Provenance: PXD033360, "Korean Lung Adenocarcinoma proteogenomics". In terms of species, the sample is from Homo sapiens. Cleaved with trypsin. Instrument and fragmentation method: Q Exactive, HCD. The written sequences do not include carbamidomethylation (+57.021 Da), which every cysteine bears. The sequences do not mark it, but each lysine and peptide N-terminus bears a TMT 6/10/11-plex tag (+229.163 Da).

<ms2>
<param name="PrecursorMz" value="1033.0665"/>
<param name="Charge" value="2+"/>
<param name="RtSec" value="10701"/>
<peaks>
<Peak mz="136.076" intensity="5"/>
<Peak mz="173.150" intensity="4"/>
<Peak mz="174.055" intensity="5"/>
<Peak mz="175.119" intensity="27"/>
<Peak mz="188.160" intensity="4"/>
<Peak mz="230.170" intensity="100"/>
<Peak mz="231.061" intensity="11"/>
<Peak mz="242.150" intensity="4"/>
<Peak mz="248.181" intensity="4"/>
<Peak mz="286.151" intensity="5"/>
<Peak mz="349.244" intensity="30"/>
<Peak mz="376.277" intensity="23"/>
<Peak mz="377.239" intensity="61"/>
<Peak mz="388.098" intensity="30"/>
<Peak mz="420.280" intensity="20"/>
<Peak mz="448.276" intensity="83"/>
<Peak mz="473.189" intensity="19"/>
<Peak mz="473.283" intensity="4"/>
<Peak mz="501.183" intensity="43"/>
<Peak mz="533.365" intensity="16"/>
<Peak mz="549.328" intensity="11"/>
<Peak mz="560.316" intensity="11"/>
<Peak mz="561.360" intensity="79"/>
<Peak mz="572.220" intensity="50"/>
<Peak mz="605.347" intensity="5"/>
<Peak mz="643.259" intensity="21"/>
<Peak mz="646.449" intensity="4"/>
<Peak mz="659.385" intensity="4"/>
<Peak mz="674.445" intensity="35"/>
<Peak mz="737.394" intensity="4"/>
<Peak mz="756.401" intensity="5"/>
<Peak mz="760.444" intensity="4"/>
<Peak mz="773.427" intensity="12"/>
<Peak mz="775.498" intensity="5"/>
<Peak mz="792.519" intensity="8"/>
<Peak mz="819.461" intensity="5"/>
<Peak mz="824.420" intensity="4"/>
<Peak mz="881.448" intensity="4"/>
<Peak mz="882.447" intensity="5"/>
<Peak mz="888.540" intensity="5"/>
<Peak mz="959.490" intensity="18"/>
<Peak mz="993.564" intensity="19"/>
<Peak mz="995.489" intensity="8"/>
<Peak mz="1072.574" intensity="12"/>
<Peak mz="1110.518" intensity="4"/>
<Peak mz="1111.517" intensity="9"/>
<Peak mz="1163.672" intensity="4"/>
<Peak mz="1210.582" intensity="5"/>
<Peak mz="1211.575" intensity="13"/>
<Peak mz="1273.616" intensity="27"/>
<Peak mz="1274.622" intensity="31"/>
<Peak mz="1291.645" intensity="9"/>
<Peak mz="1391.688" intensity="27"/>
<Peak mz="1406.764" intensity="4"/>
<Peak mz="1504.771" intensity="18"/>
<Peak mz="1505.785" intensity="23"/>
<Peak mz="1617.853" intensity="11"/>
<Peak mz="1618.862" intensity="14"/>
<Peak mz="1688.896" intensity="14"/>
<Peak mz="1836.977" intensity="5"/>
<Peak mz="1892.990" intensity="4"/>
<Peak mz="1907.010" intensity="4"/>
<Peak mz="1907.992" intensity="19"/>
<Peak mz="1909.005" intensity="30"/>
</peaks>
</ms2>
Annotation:
- y1, 175.119
- y4, 473.283
- y5, 560.316
- y6, 659.385
- y7, 773.427
- y9, 959.490
- y10, 1072.574
- y12, 1391.688
- y13, 1504.771
- y14, 1617.853
- y15, 1688.896
- b1, 377.239
- b2, 448.276
- b3, 561.360
- b4, 674.445
- b5, 775.498
- b6, 993.564
- b8, 1163.672
- b10, 1406.764
- y2-NH3, 286.151
- y7-NH3, 756.401
- y11-NH3, 1273.616
- a1, 349.244
- a2, 420.280
- a3, 533.365
- a4, 646.449
- int(LQ), 242.150
- whole tag, 230.170
- y11-NH3 iso1, 1274.622
- y13 iso1, 1505.785
- y14 iso1, 1618.862
Proposed peptides:
#1 FALITW[+31.9898]IGENVSGLQR [90%]
Mods: dioxidation on W6; Precursor error: -1.1 ppm; Backbone bonds with an ion: 13 of 15; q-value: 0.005; Residues whose order the peaks leave open: G13-Q15